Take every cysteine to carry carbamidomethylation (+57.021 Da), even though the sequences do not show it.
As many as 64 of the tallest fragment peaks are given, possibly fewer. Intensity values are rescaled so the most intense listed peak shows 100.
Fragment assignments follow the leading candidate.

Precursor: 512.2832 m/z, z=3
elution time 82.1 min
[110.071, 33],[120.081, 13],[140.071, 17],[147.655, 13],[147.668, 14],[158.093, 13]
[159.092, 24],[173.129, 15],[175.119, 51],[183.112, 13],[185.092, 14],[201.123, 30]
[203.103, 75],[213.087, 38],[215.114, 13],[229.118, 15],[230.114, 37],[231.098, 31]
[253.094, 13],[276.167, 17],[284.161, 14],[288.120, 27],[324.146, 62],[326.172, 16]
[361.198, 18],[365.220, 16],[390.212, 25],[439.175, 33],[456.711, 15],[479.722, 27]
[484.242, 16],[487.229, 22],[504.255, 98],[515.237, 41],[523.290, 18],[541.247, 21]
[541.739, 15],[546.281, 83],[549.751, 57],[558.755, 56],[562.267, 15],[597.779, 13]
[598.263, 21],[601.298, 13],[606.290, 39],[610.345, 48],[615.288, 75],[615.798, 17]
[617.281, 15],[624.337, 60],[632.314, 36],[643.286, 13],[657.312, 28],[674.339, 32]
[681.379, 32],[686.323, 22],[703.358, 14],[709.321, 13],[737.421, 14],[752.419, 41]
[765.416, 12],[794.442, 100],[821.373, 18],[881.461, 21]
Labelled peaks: y(1) (175.119) | y(5) (610.345) | y(6) (681.379) | y(7) (752.419) | y(8) (881.461) | y(1)-NH3 (158.093) | y(10)-H2O++ (546.281) | b(5)-H2O (523.290) | b(7)-H2O (765.416) | imm H (110.071)
First choice: QALLDLEAAGQLHR
Match confidence: good, 90%
Modifications: none | Matched intensity: 19% | Bond coverage: 5 of 13 | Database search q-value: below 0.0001 | Taxon: Mycobacterium tuberculosis | Order taken from the database: Q1-L6, G10-H13
Probable co-eluting peptide: WHDPWVHASLLAQNNTR, 4+, precursor 512.01. Ions: y(2) (276.167) | b(2) (324.146) | y(3) (390.212) | b(3) (439.175) | y(4) (504.255) | y(5) (632.314) | b(6) (821.373)

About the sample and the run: The sample was sourced from Mycobacterium tuberculosis H37Rv. The protein sample was treated with trypsin for digestion. The mass spectrometer was Orbitrap Eclipse.